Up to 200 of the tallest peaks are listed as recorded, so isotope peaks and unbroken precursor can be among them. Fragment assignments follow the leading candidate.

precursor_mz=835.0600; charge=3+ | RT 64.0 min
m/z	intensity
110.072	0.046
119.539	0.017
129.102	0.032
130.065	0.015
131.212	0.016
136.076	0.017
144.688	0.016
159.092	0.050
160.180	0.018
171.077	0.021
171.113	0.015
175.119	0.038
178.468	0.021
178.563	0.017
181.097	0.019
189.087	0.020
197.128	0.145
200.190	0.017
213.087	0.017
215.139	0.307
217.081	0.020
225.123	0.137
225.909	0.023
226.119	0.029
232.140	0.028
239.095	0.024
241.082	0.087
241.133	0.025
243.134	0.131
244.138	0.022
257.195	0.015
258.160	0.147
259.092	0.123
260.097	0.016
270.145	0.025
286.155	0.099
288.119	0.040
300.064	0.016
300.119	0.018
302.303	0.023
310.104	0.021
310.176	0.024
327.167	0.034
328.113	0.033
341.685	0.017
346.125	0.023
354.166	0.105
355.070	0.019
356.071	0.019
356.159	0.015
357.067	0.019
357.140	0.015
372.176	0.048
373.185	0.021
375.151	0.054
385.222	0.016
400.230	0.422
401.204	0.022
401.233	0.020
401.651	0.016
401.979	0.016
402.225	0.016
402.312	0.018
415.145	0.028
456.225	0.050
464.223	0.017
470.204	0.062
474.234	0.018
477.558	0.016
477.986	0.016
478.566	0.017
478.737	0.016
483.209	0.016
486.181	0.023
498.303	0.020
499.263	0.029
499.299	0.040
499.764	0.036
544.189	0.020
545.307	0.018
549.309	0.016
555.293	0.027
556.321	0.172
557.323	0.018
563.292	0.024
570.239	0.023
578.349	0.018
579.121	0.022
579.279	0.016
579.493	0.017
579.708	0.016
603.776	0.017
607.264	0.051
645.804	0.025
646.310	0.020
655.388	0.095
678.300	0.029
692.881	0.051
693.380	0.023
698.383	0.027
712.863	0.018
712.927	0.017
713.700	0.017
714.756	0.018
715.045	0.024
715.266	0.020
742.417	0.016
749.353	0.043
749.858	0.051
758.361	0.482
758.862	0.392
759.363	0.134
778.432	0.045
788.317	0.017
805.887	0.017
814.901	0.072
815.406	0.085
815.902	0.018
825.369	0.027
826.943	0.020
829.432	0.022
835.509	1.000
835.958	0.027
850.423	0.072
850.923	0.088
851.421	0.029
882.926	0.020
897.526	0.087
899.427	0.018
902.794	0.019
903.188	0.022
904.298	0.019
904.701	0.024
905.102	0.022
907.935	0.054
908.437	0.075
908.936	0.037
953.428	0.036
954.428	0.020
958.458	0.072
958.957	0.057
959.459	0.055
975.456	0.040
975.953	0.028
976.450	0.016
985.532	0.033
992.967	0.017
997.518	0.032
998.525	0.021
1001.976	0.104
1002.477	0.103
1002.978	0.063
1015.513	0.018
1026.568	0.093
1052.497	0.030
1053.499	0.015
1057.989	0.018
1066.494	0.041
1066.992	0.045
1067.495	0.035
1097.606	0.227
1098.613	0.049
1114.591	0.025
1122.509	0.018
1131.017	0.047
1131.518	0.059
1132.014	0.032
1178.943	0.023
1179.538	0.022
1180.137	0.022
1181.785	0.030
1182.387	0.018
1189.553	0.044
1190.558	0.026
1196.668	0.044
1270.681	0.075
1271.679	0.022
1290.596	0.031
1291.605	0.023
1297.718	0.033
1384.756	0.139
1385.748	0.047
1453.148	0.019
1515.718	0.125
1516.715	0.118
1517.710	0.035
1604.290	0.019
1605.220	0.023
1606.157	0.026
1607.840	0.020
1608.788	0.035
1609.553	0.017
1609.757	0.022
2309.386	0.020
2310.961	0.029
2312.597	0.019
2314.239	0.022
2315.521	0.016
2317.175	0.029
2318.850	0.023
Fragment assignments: 310.176 = y(2), 470.204 = y(3), 607.264 = y(4), 678.300 = y(5), 825.369 = y(6), 953.428 = y(7), 1052.497 = y(8), 1189.553 = y(9), 1290.596 = y(10), 645.804 = y(10)^2+, 1515.718 = y(12), 758.361 = y(12)^2+, 814.901 = y(13)^2+, 850.423 = y(14)^2+, 907.935 = y(15)^2+, 958.458 = y(16)^2+, 1001.976 = y(17)^2+, 1066.494 = y(18)^2+, 1131.017 = y(19)^2+, 243.134 = b(2), 372.176 = b(3), 129.102 = y(1)-H2O, 749.353 = y(12)-H2O^2+, 899.427 = y(15)-NH3^2+, 992.967 = y(17)-H2O^2+, 1057.989 = y(18)-NH3^2+, 1122.509 = y(19)-NH3^2+, 225.123 = b(2)-H2O, 354.166 = b(3)-H2O, 483.209 = b(4)-H2O, 570.239 = b(5)-H2O, 215.139 = a(2), 288.119 = internal-TDA, 327.167 = internal-PQT, 328.113 = internal-EES-H2O, 346.125 = internal-EES, 375.151 = internal-STDA, 401.204 = internal-TDAL, 464.223 = internal-PQTH, 563.292 = internal-PQTHV, 110.072 = immonium H, 136.076 = immonium Y, 244.138 = b(2) iso1, 646.310 = y(10)^2+ iso1, 749.858 = y(12)-H2O^2+ iso1, 758.862 = y(12)^2+ iso1, 759.363 = y(12)^2+ iso2, 815.406 = y(13)^2+ iso1, 815.902 = y(13)^2+ iso2, 850.923 = y(14)^2+ iso1, 851.421 = y(14)^2+ iso2, 908.437 = y(15)^2+ iso1, 908.936 = y(15)^2+ iso2, 954.428 = y(7) iso1, 958.957 = y(16)^2+ iso1, 959.459 = y(16)^2+ iso2, 1002.477 = y(17)^2+ iso1, 1002.978 = y(17)^2+ iso2, 1053.499 = y(8) iso1, 1066.992 = y(18)^2+ iso1, 1067.495 = y(18)^2+ iso2, 1131.518 = y(19)^2+ iso1, 1132.014 = y(19)^2+ iso2, 1190.558 = y(9) iso1, 1291.605 = y(10) iso1, 1516.715 = y(12) iso1, 1517.710 = y(12) iso2
What it could be:
1. ELEESTDALPQTHVQFAHC[Carbamidomethyl]YK (confident, 99%)
Modifications: carbamidomethylation on C19 | Calculated mass: 2502.1485 Da | Mass error: +3.8 ppm | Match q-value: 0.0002 | Protein: Saccharopine dehydrogenase [NAD(+), L-lysine-forming] (A0A0F7SHI1) | Location: 82-102 | Neutral mass: 2502.158 Da

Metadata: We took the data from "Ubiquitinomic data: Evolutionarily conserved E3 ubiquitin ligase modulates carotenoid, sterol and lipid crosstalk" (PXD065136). The sample material stems from Phaffia rhodozyma. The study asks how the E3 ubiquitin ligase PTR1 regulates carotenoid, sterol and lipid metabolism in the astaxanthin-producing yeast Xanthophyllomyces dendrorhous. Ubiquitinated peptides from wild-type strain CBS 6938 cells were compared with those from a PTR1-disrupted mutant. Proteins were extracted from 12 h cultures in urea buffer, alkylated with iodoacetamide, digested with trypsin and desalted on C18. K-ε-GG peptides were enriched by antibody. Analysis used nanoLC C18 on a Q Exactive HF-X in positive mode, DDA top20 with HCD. Recorded for this sample: strain: CBS 6938; genotype: wild type; material: cells; time: 12 h culture; extract: K-ε-GG ubiquitin remnant peptide enrichment. The digestion used trypsin. Acquisition details: instrument Q Exactive HF-X, fragmentation HCD.